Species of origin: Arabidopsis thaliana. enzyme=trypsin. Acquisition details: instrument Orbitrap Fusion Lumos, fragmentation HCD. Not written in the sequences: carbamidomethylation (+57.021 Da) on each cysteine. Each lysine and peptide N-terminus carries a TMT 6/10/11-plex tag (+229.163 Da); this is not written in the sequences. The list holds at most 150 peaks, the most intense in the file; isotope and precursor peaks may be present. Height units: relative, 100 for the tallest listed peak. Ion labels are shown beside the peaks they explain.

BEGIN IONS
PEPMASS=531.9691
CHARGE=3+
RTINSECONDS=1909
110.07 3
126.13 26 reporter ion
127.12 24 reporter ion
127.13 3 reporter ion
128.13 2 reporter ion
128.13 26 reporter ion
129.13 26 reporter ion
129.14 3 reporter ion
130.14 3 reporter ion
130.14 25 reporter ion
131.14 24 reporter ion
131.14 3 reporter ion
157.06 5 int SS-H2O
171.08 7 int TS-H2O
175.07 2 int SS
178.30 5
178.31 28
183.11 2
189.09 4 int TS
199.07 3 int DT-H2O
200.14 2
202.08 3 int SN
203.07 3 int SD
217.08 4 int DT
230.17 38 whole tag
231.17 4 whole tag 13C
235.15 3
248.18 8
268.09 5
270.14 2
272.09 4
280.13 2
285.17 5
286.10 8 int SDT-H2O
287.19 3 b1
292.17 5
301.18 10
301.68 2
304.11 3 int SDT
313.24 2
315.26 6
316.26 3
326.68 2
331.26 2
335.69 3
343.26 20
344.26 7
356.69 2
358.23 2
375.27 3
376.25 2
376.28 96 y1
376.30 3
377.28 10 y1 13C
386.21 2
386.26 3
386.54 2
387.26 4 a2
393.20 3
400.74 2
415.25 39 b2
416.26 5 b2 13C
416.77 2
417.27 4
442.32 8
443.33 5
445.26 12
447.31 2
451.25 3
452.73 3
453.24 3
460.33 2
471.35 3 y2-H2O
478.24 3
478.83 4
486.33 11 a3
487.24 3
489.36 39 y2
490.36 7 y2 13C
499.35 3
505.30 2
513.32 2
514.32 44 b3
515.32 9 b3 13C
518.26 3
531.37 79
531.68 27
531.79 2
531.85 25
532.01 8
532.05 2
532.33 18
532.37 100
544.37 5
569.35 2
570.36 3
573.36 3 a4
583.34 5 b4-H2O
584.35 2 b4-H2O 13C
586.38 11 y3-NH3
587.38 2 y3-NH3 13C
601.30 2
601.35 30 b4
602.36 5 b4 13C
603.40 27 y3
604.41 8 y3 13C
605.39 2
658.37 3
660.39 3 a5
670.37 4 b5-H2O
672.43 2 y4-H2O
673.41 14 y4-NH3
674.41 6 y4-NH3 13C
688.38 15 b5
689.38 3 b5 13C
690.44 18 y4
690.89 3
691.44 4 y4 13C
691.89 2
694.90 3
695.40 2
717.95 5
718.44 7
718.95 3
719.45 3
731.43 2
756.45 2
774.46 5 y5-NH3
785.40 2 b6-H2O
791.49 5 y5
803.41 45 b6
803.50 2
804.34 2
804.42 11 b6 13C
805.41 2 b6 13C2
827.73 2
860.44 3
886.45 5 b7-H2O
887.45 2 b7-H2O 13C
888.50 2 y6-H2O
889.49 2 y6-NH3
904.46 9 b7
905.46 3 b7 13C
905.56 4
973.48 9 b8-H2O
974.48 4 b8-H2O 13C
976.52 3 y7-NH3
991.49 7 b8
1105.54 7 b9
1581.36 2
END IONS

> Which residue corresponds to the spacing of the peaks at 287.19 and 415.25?
Gap 128.06: glutamine (Q), residue mass 128.06.

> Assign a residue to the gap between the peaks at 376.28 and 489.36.
A residue mass of 113.08, that of leucine or isoleucine (L/I), matches the observed gap of 113.08.

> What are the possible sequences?
GQVSSDTSNLK
Probability correct: 99%

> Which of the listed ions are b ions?
b1, b2, b3, b4, b5, b6, b7, b8 and b9.